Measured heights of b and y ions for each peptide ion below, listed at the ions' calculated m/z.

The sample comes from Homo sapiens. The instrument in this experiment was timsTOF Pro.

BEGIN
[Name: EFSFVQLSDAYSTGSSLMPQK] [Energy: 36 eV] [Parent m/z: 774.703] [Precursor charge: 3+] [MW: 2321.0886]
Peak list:
1384.641 [614] <y13>
1287.589 [535] <b11>
1198.577 [566] <y11>
1124.526 [346] <b10>
1053.489 [841] <b9>
1035.514 [480] <y10>
948.482 [480] <y9>
856.912 [755] <y16++>
847.434 [370] <y8>
790.413 [936] <y7>
738.346 [433] <b6>
703.381 [999] <y6>
635.311 [881] <y12++>
610.287 [543] <b5>
518.261 [212] <y10++>
511.219 [865] <b4>
372.224 [732] <y3>
END

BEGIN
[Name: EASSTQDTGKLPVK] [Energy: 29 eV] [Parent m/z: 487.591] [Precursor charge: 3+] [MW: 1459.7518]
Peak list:
985.568 [420] <y9>
857.509 [60] <y8>
742.482 [673] <y7>
608.296 [513] <b12++>
587.327 [699] <y11++>
543.811 [679] <y10++>
493.287 [739] <y9++>
456.318 [733] <y4>
343.234 [999] <y3>
246.181 [679] <y2>
END

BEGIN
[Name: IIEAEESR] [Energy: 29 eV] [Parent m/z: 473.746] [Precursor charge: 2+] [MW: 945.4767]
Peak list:
833.400 [413] <y7>
720.316 [999] <y6>
591.273 [76] <y5>
520.236 [274] <y4>
391.194 [143] <y3>
356.218 [204] <b3>
262.151 [159] <y2>
END